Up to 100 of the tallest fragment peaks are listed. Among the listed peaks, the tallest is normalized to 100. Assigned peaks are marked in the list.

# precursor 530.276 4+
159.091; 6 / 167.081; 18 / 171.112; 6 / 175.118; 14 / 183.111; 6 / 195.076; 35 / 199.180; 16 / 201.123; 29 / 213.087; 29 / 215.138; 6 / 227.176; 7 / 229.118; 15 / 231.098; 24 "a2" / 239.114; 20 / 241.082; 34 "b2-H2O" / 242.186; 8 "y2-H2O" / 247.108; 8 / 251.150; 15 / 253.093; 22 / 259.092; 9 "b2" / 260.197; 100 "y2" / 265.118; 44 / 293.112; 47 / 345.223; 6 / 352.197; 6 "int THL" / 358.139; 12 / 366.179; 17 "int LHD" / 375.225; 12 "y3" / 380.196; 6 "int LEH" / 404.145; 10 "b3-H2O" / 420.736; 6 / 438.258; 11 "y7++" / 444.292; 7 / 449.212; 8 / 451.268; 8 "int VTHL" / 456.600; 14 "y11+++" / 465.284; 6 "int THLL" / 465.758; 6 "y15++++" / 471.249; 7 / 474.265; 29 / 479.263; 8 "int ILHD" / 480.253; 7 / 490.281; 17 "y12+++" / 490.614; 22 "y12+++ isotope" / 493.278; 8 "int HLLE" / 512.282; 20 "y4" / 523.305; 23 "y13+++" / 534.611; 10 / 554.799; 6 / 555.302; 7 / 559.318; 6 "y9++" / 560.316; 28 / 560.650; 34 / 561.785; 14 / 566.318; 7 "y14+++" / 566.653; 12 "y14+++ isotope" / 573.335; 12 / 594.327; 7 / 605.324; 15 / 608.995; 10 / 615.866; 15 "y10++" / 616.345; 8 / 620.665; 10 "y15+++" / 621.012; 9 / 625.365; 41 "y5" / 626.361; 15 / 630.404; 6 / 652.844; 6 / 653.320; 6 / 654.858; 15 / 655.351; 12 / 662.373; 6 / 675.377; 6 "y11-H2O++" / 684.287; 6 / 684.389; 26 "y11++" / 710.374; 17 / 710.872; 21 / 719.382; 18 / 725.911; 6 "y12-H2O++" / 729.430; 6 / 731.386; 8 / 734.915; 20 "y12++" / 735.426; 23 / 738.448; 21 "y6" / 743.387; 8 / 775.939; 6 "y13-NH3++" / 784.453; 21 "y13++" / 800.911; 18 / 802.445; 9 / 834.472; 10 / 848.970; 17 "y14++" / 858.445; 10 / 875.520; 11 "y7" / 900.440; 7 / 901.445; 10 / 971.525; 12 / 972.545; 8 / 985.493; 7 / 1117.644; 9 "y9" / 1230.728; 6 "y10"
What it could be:
1. EEYEVTHLLEHILHDLK	high
PTMs: none | Intensity explained: 42% | Backbone bonds with an ion: 13 of 16 | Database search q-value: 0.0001 | From protein: Probable inorganic carbon transporter subunit DabA (dabA, O67026) | Species: Aquifex aeolicus | Measured neutral mass: 2117.075 Da | Residues the ladder does not order: L9-E10, L16-K17

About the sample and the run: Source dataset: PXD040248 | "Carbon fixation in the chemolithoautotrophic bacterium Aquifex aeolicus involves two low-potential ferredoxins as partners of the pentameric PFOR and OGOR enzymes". Derived from Aquifex aeolicus. Sample conditions: strain: VF5; material: cells; medium: SME mineral medium with thiosulfate under H2/CO2; time: late exponential phase; extract: total protein extract (5% SDS), S-Trap digestion. The digestion used trypsin. Precursors were fragmented using HCD; instrument: Q Exactive.